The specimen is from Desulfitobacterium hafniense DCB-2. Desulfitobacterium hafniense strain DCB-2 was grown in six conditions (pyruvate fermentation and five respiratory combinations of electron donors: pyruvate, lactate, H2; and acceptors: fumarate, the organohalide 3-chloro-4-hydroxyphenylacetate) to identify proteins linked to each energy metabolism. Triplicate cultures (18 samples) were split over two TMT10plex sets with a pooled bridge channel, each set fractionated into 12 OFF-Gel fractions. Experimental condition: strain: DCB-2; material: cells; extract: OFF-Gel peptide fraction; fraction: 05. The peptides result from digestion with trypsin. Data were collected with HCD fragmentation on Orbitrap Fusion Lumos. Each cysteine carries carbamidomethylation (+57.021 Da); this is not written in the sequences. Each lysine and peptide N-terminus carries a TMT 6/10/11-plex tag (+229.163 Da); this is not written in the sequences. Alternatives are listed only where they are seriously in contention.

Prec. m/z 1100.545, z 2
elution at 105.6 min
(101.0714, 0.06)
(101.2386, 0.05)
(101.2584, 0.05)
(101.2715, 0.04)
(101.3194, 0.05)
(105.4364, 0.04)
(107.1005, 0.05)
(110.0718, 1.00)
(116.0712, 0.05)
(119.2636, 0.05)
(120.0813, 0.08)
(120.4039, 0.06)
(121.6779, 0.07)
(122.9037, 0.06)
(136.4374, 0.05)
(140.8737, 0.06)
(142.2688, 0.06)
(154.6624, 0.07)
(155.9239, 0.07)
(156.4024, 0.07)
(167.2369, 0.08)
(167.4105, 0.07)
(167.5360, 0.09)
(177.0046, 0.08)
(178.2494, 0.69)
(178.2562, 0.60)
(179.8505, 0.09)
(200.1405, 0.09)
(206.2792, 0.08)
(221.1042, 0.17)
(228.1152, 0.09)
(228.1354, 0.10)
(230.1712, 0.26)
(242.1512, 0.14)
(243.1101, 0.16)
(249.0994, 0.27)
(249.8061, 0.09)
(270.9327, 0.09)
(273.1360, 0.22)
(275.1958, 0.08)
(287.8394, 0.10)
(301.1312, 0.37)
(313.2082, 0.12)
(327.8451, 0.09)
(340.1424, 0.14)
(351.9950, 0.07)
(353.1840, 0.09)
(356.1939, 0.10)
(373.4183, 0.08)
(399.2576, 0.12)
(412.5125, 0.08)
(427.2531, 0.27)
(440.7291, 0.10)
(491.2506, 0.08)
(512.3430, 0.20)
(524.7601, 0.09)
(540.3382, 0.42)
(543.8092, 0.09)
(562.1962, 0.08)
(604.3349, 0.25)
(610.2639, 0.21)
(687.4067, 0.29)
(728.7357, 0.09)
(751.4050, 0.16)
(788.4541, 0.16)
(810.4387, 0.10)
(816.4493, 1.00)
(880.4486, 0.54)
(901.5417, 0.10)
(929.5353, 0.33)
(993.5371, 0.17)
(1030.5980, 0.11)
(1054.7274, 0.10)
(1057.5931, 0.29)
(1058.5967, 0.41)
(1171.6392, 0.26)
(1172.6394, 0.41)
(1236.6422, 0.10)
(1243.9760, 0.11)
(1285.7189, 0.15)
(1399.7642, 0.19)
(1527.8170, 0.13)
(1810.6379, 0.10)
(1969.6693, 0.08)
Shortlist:
  M(ox)NLFEIQNLNQHYGSF (likely, 70%)
Labelled peaks: 101.07 (immonium Q), 110.07 (immonium H), 120.08 (immonium F), 230.17 (whole tag), 427.25 (b2-CH4SO), 491.25 (b2), 540.34 (b3-CH4SO), 604.33 (b3), 610.26 (y5), 687.41 (b4-CH4SO), 751.41 (b4), 816.45 (b5-CH4SO), 880.45 (b5), 929.54 (b6-CH4SO), 993.54 (b6), 1057.59 (b7-CH4SO), 1171.64 (b8-CH4SO)